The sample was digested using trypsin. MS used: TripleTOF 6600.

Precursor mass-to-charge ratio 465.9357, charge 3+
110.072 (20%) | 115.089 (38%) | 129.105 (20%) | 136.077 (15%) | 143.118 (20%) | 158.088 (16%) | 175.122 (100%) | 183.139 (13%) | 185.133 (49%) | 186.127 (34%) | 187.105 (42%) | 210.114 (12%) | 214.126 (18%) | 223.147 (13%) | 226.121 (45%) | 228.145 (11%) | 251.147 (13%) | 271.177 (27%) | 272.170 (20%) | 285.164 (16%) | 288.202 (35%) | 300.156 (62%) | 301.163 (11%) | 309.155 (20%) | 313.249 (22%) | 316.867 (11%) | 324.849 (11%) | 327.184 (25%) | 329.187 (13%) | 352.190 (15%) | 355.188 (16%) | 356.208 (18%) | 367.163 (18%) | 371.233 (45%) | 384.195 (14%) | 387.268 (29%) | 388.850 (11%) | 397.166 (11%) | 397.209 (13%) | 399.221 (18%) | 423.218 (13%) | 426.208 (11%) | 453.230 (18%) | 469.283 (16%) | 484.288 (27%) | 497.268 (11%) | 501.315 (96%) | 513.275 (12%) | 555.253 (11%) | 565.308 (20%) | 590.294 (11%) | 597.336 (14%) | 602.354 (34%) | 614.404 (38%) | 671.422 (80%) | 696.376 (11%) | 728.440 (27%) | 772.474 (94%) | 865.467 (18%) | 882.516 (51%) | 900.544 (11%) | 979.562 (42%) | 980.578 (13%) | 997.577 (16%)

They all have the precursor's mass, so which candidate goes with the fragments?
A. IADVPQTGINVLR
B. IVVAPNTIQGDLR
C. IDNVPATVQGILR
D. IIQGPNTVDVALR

Option A: IADVPQTGINVLR.

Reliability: very high
Matched peaks:
175.122 → y1
226.121 → int. PQ
271.177 → y2-NH3
288.202 → y2
300.156 → b3
387.268 → y3
399.221 → b4
484.288 → y4-NH3
501.315 → y4
597.336 → y11-H2O^2
614.404 → y5
671.422 → y6
772.474 → y7
882.516 → y8-H2O
979.562 → y9-H2O
997.577 → y9